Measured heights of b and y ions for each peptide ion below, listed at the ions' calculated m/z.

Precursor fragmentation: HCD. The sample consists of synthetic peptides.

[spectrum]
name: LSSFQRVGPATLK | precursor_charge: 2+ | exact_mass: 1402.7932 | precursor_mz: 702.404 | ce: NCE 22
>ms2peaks
[602.3458, 10000] "y11^2"
[147.1128, 9707] "y1"
[586.3559, 7725] "y6"
[572.8091, 4866] "b11^2"
[629.3511, 4490] "b12^2"
[818.4519, 4233] "b7"
[645.8619, 3901] "y12^2"
[260.1969, 3606] "y2"
[1043.5632, 3252] "b10"
[558.8298, 2666] "y10^2"
[529.3344, 2529] "y5"

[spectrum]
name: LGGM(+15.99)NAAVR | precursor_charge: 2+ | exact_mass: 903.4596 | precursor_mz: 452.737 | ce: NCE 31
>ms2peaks
[416.2616, 10000] "y4"
[791.3829, 9937] "y8"
[530.3045, 8311] "y5"
[345.2245, 8198] "y3"
[171.1128, 4675] "b2"
[228.1343, 4470] "b3"
[175.1190, 3848] "y1"
[734.3614, 2725] "y7"
[274.1874, 2551] "y2"
[375.1697, 1609] "b4"
[339.1736, 1212] "y6^2"
[677.3399, 920] "y6"
[396.1951, 906] "y8^2"
[367.6843, 696] "y7^2"
[560.2497, 164] "b6"

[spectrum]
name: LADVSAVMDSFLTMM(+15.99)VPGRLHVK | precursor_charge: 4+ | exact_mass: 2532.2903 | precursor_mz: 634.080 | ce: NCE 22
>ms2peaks
[642.8494, 10000] "y11^2"
[699.3914, 9253] "y12^2"
[873.9551, 3501] "y15^2"
[656.3614, 3325] "b7"
[592.3256, 3257] "y10^2"
[772.9257, 2708] "y13^2"
[816.4417, 2263] "y14^2"
[557.2930, 2125] "b6"
[185.1284, 1533] "b2"
[939.4753, 1423] "y16^2"
[989.4608, 1318] "b10"
[466.5967, 1243] "y12^3"
[712.3652, 1048] "y19^3"
[787.4019, 1029] "b8"
[526.8053, 956] "y9^2"
[300.1554, 918] "b3"
[807.4094, 836] "y22^3"
[147.1128, 789] "y1"
[783.7303, 756] "y21^3"
[1136.5293, 716] "b11"
[399.2238, 695] "b4"
[1068.0442, 618] "y19^2"
[683.3545, 580] "y18^3"
[745.3880, 540] "y20^3"

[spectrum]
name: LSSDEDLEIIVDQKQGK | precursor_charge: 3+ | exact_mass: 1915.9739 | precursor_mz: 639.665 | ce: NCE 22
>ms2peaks
[858.9362, 10000] "y15^2"
[902.4521, 5059] "y16^2"
[201.1234, 2993] "b2"
[815.4202, 849] "y14^2"
[757.9067, 564] "y13^2"
[693.3854, 471] "y12^2"
[802.4418, 250] "y7"
[635.8719, 199] "y11^2"
[1002.4626, 96] "b9"
[703.3734, 94] "y6"
[579.3299, 93] "y10^2"
[403.1823, 92] "b4"
[915.5258, 63] "y8"
[532.2249, 60] "b5"
[588.3464, 57] "y5"

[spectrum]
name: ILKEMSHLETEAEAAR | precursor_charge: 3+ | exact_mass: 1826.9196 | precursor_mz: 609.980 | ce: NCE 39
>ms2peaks
[175.1190, 10000] "y1"
[876.4058, 8403] "y8"
[747.3632, 7744] "y7"
[989.4898, 7241] "y9"
[517.2729, 5176] "y5"
[317.1932, 3005] "y3"
[646.3155, 2798] "y6"
[1126.5487, 1886] "y10"
[563.7780, 1735] "y10^2"
[801.3831, 1725] "y14^2"
[227.1754, 1716] "b2"
[446.2358, 1637] "y4"
[1213.5808, 1404] "y11"
[672.8143, 879] "y12^2"
[857.9250, 795] "y15^2"
[839.4444, 790] "b7"
[607.2940, 776] "y11^2"
[1344.6212, 688] "y12"
[737.3356, 676] "y13^2"

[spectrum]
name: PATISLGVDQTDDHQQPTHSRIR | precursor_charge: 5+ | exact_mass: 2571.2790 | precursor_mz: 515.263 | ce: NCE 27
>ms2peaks
[611.9578, 10000] "y15^3"
[663.9877, 3113] "y17^3"
[530.9293, 2957] "y13^3"
[470.2609, 1467] "b5"
[573.6154, 1370] "y14^3"
[795.8902, 1227] "y13^2"
[640.3665, 1100] "b7"
[630.3394, 840] "y10^2"
[644.9805, 807] "y16^3"
[497.2467, 679] "y12^3"
[745.3664, 628] "y12^2"
[458.9044, 514] "y11^3"
[383.2289, 436] "b4"
[687.8529, 419] "y11^2"
[917.4330, 389] "y15^2"
[270.1448, 363] "b3"
[561.8100, 326] "y9^2"
[433.7514, 319] "y7^2"
[420.5620, 282] "y10^3"
[497.7807, 256] "y8^2"
[583.3450, 186] "b6"
[701.6824, 164] "y18^3"
[169.0972, 163] "b2"
[859.9195, 124] "y14^2"
[175.1190, 121] "y1"
[739.4349, 106] "b8"

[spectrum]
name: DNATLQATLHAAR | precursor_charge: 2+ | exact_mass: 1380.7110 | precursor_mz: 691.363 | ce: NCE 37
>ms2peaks
[230.0771, 10000] "b2"
[867.4796, 8984] "y8"
[739.4210, 8286] "y7"
[980.5636, 6235] "y9"
[1081.6113, 5225] "y10"
[668.3839, 4272] "y6"
[301.1143, 3838] "b3"
[175.1190, 3477] "y1"
[454.2521, 3140] "y4"
[402.1619, 1857] "b4"
[317.1932, 1821] "y3"